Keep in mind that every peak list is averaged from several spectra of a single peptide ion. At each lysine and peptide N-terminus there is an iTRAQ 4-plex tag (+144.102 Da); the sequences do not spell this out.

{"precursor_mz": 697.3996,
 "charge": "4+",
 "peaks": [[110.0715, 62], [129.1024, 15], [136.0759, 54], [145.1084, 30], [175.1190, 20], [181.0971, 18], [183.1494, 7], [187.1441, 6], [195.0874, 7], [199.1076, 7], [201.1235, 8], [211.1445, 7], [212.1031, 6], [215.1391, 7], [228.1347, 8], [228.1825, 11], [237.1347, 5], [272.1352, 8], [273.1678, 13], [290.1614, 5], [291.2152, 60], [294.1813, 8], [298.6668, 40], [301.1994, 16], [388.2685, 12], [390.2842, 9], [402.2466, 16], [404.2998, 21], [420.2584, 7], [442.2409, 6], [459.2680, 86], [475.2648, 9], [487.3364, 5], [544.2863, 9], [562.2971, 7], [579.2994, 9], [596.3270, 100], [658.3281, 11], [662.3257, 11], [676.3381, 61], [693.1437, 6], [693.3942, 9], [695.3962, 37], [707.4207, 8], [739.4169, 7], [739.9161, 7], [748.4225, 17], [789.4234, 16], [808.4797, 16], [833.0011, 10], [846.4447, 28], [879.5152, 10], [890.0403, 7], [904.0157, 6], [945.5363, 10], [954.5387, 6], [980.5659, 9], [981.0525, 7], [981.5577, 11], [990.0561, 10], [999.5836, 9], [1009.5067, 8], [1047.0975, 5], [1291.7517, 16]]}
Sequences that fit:
- QTTSNIGYLTKPTLTALVHGLNR 99%
Theoretical neutral mass: 2785.5694 Da
Backbone bonds with an ion: 17 of 22
Annotated peaks: {"110.0715": "Imm-H", "136.0759": "Imm-Y", "145.1084": "cleaved tag", "175.1190": "y1", "181.0971": "PT-H2O internal", "187.1441": "LT-CO internal", "195.0874": "HG internal", "199.1076": "PT internal", "215.1391": "LT internal", "228.1347": "NI internal", "237.1347": "VH internal", "272.1352": "y2-NH3", "273.1678": "b1", "298.6668": "y5 2+", "402.2466": "y3", "442.2409": "y4-NH3", "459.2680": "y4", "475.2648": "b3", "487.3364": "LTK internal", "544.2863": "b4-H2O", "562.2971": "b4", "579.2994": "y5-NH3", "596.3270": "y5", "658.3281": "b5-H2O", "676.3381": "b5", "693.1437": "p-NH3 4+", "693.3942": "p-NH3 4+ isotope", "695.3962": "y6", "739.4169": "b11-H2O 2+", "739.9161": "b11-NH3 2+", "748.4225": "b11 2+", "789.4234": "b6", "808.4797": "y7", "833.0011": "y14 2+", "846.4447": "b7", "879.5152": "y8", "904.0157": "b14 2+", "945.5363": "b15-H2O 2+", "954.5387": "b15 2+", "980.5659": "y9", "981.0525": "b16-H2O 2+", "981.5577": "b16-H2O 2+ isotope", "990.0561": "b16 2+", "999.5836": "y17 2+", "1009.5067": "b8", "1291.7517": "y12"}

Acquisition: The sample was sourced from Plasmodium falciparum. The peptide ions were fragmented by HCD.